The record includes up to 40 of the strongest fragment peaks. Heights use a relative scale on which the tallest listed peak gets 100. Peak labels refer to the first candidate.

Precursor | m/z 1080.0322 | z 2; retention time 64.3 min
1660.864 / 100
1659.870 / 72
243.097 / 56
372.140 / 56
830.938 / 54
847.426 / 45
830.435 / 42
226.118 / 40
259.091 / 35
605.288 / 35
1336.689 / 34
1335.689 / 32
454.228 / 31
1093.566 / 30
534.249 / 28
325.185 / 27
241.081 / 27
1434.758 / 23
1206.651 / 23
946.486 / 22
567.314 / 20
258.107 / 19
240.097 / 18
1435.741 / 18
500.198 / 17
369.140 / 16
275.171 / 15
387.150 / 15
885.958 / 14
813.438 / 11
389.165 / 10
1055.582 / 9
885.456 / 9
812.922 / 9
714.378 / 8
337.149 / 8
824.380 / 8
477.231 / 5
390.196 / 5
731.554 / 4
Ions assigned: 275.171 [y3] | 390.196 [y4] | 477.231 [y5] | 534.249 [y6] | 605.288 [y7] | 847.426 [y8] | 946.486 [y9] | 1093.566 [y10] | 1206.651 [y11] | 1335.689 [y12] | 1434.758 [y13] | 1659.870 [y15] | 830.435 [y15 2+] | 243.097 [b2] | 372.140 [b3] | 500.198 [b4] | 824.380 [b7] | 885.958 [y16-NH3 2+] | 226.118 [QP internal] | 240.097 [EQ-H2O internal] | 241.081 [EE-H2O internal] | 258.107 [EQ internal] | 259.091 [EE internal] | 325.185 [PQV internal] | 369.140 [EEQ-H2O internal] | 387.150 [EEQ internal] | 454.228 [PQVE internal] | 567.314 [PQVEL internal] | 714.378 [PQVELF internal] | 830.938 [y15 2+ isotope] | 1336.689 [y12 isotope] | 1660.864 [y15 isotope]
Top candidate: [Acetyl]-AEEQPQVELFVK[GG]AGSDGAK (0.99)
Calculated mass: 2158.0542 Da
Error: -2.0 ppm
Cleavages seen: 14 of 18
Observed mass: 2158.050 Da

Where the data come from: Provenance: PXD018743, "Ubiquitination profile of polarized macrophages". The sample under study is from Mus musculus. Experimental condition: material: macrophages; treatment: lipopolysaccharide; extract: K-ε-GG ubiquitin remnant peptide enrichment. The peptides come from proteins digested with trypsin. Instrument = Q Exactive; fragmentation = HCD.